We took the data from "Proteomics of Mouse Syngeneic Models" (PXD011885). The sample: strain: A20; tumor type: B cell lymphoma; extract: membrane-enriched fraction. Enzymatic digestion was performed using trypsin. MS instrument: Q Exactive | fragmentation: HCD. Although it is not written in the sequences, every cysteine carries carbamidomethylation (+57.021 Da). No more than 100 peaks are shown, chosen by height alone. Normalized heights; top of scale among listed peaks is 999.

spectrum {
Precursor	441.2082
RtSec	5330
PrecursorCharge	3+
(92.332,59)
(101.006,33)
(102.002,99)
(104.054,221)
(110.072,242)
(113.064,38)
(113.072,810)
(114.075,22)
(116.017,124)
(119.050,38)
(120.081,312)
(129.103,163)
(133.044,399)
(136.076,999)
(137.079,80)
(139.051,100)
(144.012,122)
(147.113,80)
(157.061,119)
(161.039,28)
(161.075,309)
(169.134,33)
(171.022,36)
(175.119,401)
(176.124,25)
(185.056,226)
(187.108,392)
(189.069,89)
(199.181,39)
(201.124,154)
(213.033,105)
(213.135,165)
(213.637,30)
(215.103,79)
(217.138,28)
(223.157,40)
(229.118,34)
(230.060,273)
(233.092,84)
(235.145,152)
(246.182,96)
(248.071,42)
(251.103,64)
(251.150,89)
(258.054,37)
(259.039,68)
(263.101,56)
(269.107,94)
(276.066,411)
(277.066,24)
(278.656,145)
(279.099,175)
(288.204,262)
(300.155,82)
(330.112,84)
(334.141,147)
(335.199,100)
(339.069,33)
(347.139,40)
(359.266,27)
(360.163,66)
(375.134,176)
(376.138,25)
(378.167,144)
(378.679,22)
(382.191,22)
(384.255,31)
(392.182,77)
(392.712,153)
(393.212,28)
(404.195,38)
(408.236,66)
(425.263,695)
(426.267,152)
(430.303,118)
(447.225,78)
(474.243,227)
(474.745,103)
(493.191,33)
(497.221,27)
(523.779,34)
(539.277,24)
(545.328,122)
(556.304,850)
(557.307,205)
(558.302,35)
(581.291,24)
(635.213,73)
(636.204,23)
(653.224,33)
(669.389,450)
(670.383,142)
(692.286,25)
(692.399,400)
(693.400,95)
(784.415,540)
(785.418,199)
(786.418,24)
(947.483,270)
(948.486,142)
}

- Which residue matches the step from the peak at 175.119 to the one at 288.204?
  Gap: 113.085 | Match: leucine or isoleucine (L/I) | Residue mass: 113.084

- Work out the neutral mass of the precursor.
  Applying (m/z − 1.00728) × 3 yields 1320.603 Da.

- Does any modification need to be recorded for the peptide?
  No modifications to list.

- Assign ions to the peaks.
  175.119 [y1] | 288.204 [y2] | 425.263 [y3] | 213.135 [y3^2] | 556.304 [y4] | 278.656 [y4^2] | 669.389 [y5] | 335.199 [y5^2] | 784.415 [y6] | 392.712 [y6^2] | 947.483 [y7] | 474.243 [y7^2] | 523.779 [y8^2] | 581.291 [y9^2] | 276.066 [b2] | 375.134 [b3] | 653.224 [b5] | 408.236 [y3-NH3] | 539.277 [y4-NH3] | 258.054 [b2-H2O] | 635.213 [b5-H2O] | 133.044 [a1] | 248.071 [a2] | 347.139 [a3] | 187.108 [int(DV-CO)] | 201.124 [int(DI-CO)] | 215.103 [int(DV)] | 223.157 [int(HL-CO)] | 229.118 [int(DI)] | 251.103 [int(YD-CO)] | 251.150 [int(HL)] | 269.107 [int(MH)] | 279.099 [int(YD)] | 360.163 [int(DIM)] | 378.167 [int(DVY)] | 382.191 [int(IMH)] | 392.182 [int(YDI)] | 493.191 [int(DVYD)] | 497.221 [int(DIMH)] | 104.054 [imm(M)] | 110.072 [imm(H)] | 136.076 [imm(Y)] | 137.079 [imm(Y) iso1] | 176.124 [y1 iso1] | 213.637 [y3^2 iso1] | 277.066 [b2 iso1] | 376.138 [b3 iso1] | 393.212 [y6^2 iso1] | 426.267 [y3 iso1] | 474.745 [y7^2 iso1] | 557.307 [y4 iso1] | 785.418 [y6 iso1] | 786.418 [y6 iso2] | 948.486 [y7 iso1]

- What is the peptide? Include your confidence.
  CDVYDIMHLR - very high